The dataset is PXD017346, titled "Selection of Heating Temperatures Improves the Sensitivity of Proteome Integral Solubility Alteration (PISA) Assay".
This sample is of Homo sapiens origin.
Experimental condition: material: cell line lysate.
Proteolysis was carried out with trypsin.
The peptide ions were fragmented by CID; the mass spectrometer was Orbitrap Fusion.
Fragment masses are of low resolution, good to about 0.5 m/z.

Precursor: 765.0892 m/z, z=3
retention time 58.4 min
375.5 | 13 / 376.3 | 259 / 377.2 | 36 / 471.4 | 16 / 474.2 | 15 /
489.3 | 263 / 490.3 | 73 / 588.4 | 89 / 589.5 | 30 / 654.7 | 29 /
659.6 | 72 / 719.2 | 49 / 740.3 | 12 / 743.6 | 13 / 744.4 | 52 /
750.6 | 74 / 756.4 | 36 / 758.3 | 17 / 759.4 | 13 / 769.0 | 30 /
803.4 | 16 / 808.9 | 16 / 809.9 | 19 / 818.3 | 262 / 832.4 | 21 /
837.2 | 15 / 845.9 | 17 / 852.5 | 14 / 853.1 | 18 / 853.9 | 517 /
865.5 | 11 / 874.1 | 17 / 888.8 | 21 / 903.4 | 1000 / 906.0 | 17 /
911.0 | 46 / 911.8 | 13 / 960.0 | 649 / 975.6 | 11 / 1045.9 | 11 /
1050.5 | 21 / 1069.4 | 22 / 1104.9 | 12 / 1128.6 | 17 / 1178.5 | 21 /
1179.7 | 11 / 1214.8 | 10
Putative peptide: (tmt)-C(cam)VDEVAFQEEVVAVLK(tmt)
Reliability: 0.99
PTMs: a TMT 6/10/11-plex tag on the N-terminus, carbamidomethylation on C1 and a TMT 6/10/11-plex tag on K16
Monoisotopic mass: 2292.2441 Da
Error: +0.7 ppm
Intensity explained: 45%
Cleavages seen: 7 of 15
Peak assignments: 376.3 is y1 | 489.3 is y2 | 588.4 is y3 | 659.6 is y4 | 832.4 is b5 | 1050.5 is b7 | 1178.5 is b8 | 818.3 is b12++ | 960.0 is b15++ | 377.2 is y1 iso1 | 490.3 is y2 iso1 | 589.5 is y3 iso1 | 1179.7 is b8 iso1